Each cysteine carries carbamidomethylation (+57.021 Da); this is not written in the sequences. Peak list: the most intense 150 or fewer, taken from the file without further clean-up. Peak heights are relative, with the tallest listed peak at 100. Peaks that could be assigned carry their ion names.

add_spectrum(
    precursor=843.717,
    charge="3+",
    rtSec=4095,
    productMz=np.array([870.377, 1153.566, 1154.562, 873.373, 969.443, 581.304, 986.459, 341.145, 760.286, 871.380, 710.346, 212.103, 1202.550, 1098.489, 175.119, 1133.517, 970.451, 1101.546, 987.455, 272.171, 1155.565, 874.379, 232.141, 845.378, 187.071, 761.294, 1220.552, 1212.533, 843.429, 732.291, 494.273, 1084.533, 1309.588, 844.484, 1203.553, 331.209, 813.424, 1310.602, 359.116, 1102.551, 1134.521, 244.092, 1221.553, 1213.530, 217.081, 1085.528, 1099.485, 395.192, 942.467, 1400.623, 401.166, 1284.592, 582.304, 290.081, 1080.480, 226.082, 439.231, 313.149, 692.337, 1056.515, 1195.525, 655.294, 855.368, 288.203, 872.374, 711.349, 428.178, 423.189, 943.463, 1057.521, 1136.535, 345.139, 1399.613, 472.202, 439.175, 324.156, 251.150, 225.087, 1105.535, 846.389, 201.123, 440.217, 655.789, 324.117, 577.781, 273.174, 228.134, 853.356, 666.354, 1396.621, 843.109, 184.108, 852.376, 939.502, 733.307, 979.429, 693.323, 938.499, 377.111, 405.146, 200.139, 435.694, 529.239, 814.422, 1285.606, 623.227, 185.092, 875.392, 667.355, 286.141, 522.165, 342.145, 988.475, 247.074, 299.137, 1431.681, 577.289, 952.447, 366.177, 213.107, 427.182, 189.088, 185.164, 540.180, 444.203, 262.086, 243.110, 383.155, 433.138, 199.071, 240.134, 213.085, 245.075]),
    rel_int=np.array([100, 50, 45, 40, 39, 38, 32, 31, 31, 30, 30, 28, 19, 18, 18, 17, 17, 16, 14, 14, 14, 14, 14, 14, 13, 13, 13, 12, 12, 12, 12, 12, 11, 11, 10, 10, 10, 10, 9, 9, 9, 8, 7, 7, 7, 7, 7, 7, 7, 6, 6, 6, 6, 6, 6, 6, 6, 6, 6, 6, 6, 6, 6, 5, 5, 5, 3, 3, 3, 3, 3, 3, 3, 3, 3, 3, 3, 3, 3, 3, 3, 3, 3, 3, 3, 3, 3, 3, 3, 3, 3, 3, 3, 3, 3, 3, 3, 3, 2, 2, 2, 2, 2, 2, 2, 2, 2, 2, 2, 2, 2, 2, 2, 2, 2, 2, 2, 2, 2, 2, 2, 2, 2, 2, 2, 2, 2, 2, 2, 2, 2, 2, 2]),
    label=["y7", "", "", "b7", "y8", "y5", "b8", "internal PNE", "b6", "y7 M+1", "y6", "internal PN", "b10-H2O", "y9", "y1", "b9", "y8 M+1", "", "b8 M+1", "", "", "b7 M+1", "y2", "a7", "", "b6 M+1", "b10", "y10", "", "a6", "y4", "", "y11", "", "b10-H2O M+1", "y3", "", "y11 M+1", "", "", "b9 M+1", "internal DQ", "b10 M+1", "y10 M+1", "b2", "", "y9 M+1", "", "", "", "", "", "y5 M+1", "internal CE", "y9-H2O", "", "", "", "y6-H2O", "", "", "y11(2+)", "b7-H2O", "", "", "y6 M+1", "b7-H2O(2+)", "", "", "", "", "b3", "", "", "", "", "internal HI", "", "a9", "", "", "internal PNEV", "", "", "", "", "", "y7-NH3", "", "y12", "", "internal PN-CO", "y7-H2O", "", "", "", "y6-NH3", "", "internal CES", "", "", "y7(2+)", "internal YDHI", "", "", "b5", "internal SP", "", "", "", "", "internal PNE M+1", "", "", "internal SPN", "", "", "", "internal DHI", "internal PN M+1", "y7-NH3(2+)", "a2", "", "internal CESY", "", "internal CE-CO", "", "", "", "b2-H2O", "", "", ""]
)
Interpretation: TDQYDHIIFSPNEVCESYVGR
Match probability: 0.99
Intensity explained: 66%
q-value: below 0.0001
Source protein: Metalloendopeptidase (DPMN_149958, A0A9D4FCS7)
Taxon: Dreissena polymorpha
Residues whose order the peaks leave open: T1-D2, Y4-D5
Probably mixed in: GEVDMPNEFNIYTR/2 at m/z 842.88, with 187.071 b2, 286.141 b3, 401.166 b4, 439.231 y3, 666.354 y5, 813.424 y6, 942.467 y7, 1056.515 y8, 1153.566 y9

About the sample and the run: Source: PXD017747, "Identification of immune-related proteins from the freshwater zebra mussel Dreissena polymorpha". Species sampled: Dreissena polymorpha. The proteins had been digested by trypsin. Spectra from Q Exactive HF.